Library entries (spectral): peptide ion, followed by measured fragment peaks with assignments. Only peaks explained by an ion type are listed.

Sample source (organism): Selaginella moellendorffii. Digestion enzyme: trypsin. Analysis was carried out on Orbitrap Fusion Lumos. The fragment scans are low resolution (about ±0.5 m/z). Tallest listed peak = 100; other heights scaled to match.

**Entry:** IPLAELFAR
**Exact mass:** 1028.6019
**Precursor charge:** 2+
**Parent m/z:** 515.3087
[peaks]
x=211.2 y=5 (b2)
x=324.4 y=3 (b3)
x=393.3 y=2 (y3)
x=395.3 y=4 (b4)
x=396.4 y=1 (b4 M+1)
x=410.6 y=3 (y7 2+)
x=459.0 y=100 (y8 2+)
x=524.4 y=2 (b5)
x=635.5 y=9 (y5)
x=636.5 y=5 (y5 M+1)
x=706.5 y=21 (y6)
x=707.6 y=6 (y6 M+1)
x=819.6 y=21 (y7)
x=820.7 y=10 (y7 M+1)
x=916.7 y=6 (y8)
ID confidence: 0.99

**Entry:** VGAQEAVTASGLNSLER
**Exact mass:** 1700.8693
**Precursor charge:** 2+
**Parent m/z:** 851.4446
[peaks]
x=556.5 y=19 (b6)
x=655.6 y=25 (b7)
x=788.7 y=60 (y7)
x=842.3 y=85 (precursor-H2O 2+)
x=875.7 y=49 (y8)
x=876.7 y=22 (y8 M+1)
x=914.8 y=29 (b10)
x=946.8 y=35 (y9)
x=1047.8 y=100 (y10)
x=1048.8 y=30 (y10 M+1)
x=1084.8 y=25 (b12)
x=1147.0 y=33 (y11)
x=1218.0 y=23 (y12)
ID confidence: 0.99

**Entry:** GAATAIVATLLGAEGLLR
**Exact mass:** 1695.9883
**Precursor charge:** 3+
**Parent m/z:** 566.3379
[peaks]
x=288.3 y=14 (y2)
x=458.5 y=42 (y4)
x=492.1 y=69 (b11 2+)
x=555.7 y=38 (b13 2+)
x=557.6 y=69 (y11 2+)
x=607.3 y=21 (y12 2+)
x=658.6 y=29 (y6)
x=715.5 y=100 (y7)
x=716.6 y=47 (y7 M+1)
x=762.2 y=12 (b17 2+)
x=869.7 y=18 (b10)
ID confidence: 0.99